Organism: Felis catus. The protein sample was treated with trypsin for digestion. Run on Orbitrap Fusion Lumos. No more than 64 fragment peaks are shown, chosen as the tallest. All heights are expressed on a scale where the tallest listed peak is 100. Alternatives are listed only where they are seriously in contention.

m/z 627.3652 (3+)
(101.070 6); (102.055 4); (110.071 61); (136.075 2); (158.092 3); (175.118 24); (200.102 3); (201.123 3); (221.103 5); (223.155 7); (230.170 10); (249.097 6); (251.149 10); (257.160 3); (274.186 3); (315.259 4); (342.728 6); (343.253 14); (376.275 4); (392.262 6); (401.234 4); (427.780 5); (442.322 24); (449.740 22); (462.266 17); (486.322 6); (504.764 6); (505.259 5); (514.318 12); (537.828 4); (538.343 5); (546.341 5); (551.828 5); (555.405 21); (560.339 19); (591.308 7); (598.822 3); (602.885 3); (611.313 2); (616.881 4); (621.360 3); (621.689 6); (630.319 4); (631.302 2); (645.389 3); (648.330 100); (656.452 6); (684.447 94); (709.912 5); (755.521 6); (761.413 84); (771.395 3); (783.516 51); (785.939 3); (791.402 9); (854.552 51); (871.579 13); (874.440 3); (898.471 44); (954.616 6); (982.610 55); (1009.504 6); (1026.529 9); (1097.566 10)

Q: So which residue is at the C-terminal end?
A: R, that is, arginine.

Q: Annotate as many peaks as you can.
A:
- y1, 175.118
- y2, 274.186
- y4, 462.266
- y5, 591.308
- y6, 648.330
- y7, 761.413
- y8, 898.471
- y8(2+), 449.740
- y9, 1026.529
- y10, 1097.566
- y11(2+), 598.822
- b1, 343.253
- b2, 442.322
- b3, 555.405
- b4, 684.447
- b5, 783.516
- b6, 854.552
- b7, 982.610
- b8(2+), 560.339
- b9(2+), 616.881
- b10(2+), 645.389
- b11(2+), 709.912
- y1-NH3, 158.092
- y2-NH3, 257.160
- y6-H2O, 630.319
- y6-NH3, 631.302
- y9-NH3, 1009.504
- y9-H2O(2+), 504.764
- y9-NH3(2+), 505.259
- b8-NH3(2+), 551.828
- a1, 315.259
- a4, 656.452
- a5, 755.521
- a7, 954.616
- p-H2O(3+), 621.360
- p-NH3(3+), 621.689
- int(AQ), 200.102
- int(TV), 201.123
- int(HL-CO), 223.155
- int(HL), 251.149
- Imm-Q, 101.070
- Imm-E, 102.055
- Imm-H, 110.071
- tag ion, 230.170

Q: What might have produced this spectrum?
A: [TMT6plex]-LVLEVAQHLGESTVR
P(correct): 0.99

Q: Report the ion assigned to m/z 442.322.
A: m/z 442.322 = b2; the first 2 residues (LV), charge 1+.

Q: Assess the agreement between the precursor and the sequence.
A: With a calculated m/z of 627.3649, the error comes to +0.4 ppm.